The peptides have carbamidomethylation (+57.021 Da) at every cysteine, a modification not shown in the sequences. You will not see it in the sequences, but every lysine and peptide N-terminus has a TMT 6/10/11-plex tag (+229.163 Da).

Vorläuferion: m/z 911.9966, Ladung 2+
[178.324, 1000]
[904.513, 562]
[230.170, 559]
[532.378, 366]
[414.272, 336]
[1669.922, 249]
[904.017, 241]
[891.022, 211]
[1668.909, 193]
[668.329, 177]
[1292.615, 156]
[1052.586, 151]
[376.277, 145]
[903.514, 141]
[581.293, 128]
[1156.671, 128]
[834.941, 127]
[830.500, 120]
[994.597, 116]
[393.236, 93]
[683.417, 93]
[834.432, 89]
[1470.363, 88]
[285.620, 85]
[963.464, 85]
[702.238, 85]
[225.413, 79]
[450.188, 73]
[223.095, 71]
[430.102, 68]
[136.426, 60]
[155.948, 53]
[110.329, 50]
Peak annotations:
whole tag	230.170
b1	393.236
y2	532.378
b3	581.293
b4	668.329
Match: YGMSPPGSVADKR
Confidence in the match: fairly confident
Precursor mass error: -1.5 ppm | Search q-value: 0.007 | Order not fixed by the main ion series: G2-M3, P5-D11, K12-R13

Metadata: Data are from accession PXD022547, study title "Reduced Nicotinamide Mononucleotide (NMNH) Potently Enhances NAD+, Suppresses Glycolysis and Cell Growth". Sample species: Homo sapiens. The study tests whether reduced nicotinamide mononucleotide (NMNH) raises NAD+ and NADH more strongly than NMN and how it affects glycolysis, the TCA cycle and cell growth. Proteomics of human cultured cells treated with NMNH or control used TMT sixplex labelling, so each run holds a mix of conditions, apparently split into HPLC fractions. Experimental condition: material: cultured cells. The protease used was trypsin. The peptide ions were fragmented by HCD; the mass spectrometer was Orbitrap Fusion Lumos.